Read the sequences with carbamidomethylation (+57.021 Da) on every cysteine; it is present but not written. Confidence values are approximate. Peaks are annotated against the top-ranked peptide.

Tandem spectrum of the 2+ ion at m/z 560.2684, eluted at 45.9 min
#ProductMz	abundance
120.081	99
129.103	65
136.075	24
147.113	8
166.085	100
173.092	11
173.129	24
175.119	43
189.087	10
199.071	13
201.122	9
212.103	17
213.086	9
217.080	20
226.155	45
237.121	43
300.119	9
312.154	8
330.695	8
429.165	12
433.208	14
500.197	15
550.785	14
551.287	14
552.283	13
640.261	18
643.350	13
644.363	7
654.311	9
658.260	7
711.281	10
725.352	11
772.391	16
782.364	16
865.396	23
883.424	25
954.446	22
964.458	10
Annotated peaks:
m/z 166.09: y1
m/z 237.12: y2
m/z 226.16: b2
m/z 654.31: b6
m/z 725.35: b7
m/z 782.36: b8
m/z 883.42: b9
m/z 954.45: b10
m/z 865.40: b9-H2O
m/z 433.21: b9-H2O^2+
m/z 173.09: int. TA
m/z 189.09: int. SE-CO
m/z 199.07: int. SE-H2O
m/z 213.09: int. PD
m/z 217.08: int. SE
m/z 300.12: int. PDS
m/z 500.20: int. PDSEA
m/z 120.08: Imm-F
Best candidate: PKPDSEAGTAF - almost certain, 99%
Modified residues: none
Calculated monoisotopic mass: 1118.5244 Da
Mass error: -1.9 ppm
Specificity: one end was not made by the enzyme

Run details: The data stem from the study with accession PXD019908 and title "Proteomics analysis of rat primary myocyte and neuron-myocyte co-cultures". The sample under study is from Rattus norvegicus. Sample details: material: neonatal cardiomyocyte and sympathetic neuron co-culture cells; treatment: co-culture with sympathetic stellate neurons. Protease for the digest: trypsin. Run on Q Exactive.